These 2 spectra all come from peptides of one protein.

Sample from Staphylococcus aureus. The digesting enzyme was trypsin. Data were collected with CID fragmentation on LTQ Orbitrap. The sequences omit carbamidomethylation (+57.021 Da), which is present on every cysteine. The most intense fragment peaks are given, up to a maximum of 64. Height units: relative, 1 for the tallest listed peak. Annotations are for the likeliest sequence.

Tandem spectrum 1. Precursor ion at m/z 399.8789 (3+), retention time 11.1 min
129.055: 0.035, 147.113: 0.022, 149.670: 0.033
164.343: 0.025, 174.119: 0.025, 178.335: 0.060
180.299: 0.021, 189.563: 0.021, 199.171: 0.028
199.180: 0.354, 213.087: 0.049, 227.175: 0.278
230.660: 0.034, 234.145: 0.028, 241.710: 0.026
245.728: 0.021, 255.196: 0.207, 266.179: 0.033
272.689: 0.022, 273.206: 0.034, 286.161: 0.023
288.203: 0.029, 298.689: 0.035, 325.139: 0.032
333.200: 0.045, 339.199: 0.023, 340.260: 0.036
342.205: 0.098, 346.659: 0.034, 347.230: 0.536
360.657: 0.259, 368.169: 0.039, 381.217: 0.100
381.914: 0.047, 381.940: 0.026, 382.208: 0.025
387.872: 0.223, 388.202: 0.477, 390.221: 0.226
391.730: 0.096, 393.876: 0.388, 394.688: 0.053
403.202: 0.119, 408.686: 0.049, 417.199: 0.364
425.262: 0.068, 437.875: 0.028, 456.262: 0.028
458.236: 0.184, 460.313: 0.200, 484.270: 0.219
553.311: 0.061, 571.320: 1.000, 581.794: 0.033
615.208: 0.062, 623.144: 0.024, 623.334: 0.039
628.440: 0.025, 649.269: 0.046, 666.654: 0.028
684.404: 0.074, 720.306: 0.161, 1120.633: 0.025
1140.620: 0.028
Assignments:
y1	147.113
y2	234.145
y3	347.230
y3(2+)	174.119
y4	460.313
y4(2+)	230.660
y5(2+)	266.179
y7(2+)	391.730
y9(2+)	484.270
b2-H2O	213.087
b6-H2O	649.269
b6-H2O(2+)	325.139
b7-H2O	720.306
b7-H2O(2+)	360.657
b8-H2O(2+)	417.199
p-H2O(3+)	393.876
ID: ETGQHNAILSK - 99%

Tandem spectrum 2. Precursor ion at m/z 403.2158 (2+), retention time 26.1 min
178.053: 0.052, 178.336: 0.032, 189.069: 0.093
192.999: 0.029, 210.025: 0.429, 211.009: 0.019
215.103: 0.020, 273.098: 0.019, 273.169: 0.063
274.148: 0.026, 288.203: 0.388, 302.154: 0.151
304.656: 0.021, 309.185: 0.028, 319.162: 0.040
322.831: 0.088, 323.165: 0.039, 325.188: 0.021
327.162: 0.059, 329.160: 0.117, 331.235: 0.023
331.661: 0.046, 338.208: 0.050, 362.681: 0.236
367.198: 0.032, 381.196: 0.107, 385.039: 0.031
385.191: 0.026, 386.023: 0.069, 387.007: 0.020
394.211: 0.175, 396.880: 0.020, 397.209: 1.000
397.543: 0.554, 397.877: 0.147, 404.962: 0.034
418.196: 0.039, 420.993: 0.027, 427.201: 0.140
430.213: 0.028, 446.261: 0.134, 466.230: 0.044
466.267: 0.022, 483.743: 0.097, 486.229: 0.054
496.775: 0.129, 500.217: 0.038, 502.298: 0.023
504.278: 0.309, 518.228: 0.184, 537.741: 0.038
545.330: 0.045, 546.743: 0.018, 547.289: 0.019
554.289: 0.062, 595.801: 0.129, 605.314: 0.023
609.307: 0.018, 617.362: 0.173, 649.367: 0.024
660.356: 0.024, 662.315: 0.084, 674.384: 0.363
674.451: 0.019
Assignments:
y2	288.203
y4	504.278
y5	617.362
y5(2+)	309.185
y6	674.384
b2	189.069
b3	302.154
b5	518.228
b4-H2O	385.191
b5-H2O	500.217
p-H2O(2+)	394.211
ID: MGLTDLR - 85%; alternatively none of these - 15%

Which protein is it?
4,4'-diaponeurosporene oxygenase (crtP, Q99R73).

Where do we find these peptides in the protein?
ETGQHNAILSK (106-116), MGLTDLR (405-411).

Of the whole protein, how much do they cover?
4% coverage, from 18 of 497 residues.